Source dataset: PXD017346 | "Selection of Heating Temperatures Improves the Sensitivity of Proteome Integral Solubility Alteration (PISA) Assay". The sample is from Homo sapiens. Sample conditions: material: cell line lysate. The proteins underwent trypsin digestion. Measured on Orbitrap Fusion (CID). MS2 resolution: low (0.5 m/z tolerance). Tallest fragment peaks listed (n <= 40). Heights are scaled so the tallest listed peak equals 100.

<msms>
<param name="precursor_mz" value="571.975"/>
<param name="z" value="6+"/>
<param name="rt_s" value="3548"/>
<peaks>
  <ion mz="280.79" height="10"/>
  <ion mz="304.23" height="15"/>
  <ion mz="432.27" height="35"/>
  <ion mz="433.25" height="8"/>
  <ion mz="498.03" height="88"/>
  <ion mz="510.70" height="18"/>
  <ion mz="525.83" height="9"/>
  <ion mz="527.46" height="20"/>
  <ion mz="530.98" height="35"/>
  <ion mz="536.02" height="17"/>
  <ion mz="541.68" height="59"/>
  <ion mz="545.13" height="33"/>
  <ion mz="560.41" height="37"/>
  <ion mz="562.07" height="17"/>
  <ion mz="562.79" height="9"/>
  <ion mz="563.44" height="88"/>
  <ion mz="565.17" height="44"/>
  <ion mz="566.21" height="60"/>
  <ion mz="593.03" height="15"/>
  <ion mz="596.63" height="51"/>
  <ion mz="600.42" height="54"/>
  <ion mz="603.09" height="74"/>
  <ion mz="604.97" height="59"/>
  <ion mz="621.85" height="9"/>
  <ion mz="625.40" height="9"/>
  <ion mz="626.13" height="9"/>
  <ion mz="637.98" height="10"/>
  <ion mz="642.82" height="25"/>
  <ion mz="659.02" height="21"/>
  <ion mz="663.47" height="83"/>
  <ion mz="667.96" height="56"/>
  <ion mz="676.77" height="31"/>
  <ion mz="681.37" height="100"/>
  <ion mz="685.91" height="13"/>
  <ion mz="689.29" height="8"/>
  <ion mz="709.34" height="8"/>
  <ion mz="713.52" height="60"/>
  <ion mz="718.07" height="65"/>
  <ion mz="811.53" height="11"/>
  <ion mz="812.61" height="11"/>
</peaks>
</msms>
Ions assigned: 304.23 (y2 +ER), 432.27 (y3 +Q), 560.41 (y4 +Q), 280.79 (y4++), 689.29 (y5 +E), 530.98 (y9++), 811.53 (y14++), 541.68 (y14+++), 498.03 (b7++), 433.25 (y3 isotope)
Potential peptides:
- (+229.16)-GRPEPLDLHLGMFLPTLLHQATAEQQER, 0.85
Molecular formula: C149[13C]4H245N42[15N]O44S
Theoretical neutral mass: 3425.8081 Da
Backbone bonds with an ion: 7 of 27
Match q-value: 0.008
Measured neutral mass: 3425.806 Da